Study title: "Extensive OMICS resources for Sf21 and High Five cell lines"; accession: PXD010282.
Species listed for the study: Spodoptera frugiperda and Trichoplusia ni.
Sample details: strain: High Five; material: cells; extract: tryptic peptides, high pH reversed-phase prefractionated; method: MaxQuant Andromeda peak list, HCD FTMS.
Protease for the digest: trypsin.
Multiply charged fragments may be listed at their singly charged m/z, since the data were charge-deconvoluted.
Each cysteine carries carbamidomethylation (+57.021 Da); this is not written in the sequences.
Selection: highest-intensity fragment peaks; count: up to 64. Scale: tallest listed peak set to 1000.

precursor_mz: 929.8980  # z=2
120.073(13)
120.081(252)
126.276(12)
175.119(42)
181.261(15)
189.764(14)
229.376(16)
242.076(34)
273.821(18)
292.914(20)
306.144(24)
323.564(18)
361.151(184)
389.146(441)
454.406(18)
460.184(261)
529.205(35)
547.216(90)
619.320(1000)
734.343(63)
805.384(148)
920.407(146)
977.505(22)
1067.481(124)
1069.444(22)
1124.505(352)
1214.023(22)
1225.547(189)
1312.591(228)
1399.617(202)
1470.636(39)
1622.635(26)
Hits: {"SN[Ammonia-loss]GFASSTGFDADPFAER": "moderate"}
Precursor neutral mass: 1857.781 Da
Peak annotations: 175.119 is y(1); 619.320 is y(5); 734.343 is y(6); 805.384 is y(7); 920.407 is y(8); 1067.481 is y(9); 1124.505 is y(10); 1225.547 is y(11); 1312.591 is y(12); 1399.617 is y(13); 1470.636 is y(14); 242.076 is b(3); 389.146 is b(4); 460.184 is b(5); 547.216 is b(6); 529.205 is b(6)-H2O; 361.151 is a(4); 306.144 is internal FAS; 120.081 is imm. F